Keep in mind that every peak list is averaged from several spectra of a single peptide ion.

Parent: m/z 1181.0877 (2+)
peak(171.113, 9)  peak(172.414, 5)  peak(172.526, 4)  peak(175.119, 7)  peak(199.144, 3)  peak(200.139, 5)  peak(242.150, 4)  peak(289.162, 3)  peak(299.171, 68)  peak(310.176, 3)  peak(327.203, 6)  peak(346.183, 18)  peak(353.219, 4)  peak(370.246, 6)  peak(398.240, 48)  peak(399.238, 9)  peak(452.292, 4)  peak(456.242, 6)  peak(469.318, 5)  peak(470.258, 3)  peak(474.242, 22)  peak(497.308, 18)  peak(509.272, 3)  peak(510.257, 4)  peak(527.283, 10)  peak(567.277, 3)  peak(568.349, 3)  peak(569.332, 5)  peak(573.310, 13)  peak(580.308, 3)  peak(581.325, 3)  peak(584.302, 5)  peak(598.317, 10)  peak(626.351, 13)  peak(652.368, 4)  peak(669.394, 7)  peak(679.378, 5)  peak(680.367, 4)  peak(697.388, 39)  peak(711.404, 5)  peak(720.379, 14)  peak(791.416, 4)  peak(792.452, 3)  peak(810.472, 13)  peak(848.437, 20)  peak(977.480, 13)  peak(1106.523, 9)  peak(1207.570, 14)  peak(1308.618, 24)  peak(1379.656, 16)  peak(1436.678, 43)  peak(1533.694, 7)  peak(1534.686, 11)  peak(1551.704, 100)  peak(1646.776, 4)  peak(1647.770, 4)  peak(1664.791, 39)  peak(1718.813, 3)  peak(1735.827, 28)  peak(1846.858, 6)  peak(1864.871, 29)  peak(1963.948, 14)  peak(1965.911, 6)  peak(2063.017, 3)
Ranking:
1. GIQVVEAIN(deam)GATTEEGAFVQGNR, very high, 99%
PTMs: deamidation on N9
Theoretical neutral mass: 2360.1608 Da
Share of listed intensity explained: 88%
Bond coverage: 21 of 22
Species: Escherichia coli
Residues the ladder does not order: G1-I2
Fragment matches: 175.12 y1, 289.16 y2, 346.18 y3, 474.24 y4, 573.31 y5, 720.38 y6, 791.42 y7, 848.44 y8, 977.48 y9, 1106.52 y10, 1207.57 y11, 1308.62 y12, 1379.66 y13, 1436.68 y14, 1551.70 y15, 1664.79 y16, 1735.83 y17, 1864.87 y18, 1963.95 y19, 2063.02 y20, 171.11 b2, 299.17 b3, 398.24 b4, 497.31 b5, 626.35 b6, 697.39 b7, 810.47 b8, 1533.69 y15-H2O, 1534.69 y15-NH3, 1646.78 y16-H2O, 1647.77 y16-NH3, 1718.81 y17-NH3, 1846.86 y18-H2O, 679.38 b7-H2O, 680.37 b7-NH3, 370.25 a4, 469.32 a5, 669.39 a7, 199.14 internal VV, 242.15 internal IQ, 327.20 internal QVV, 456.24 internal QVVE, 399.24 b4 M+1

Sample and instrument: Species sampled: Escherichia coli. The experiment used HCD for fragmentation.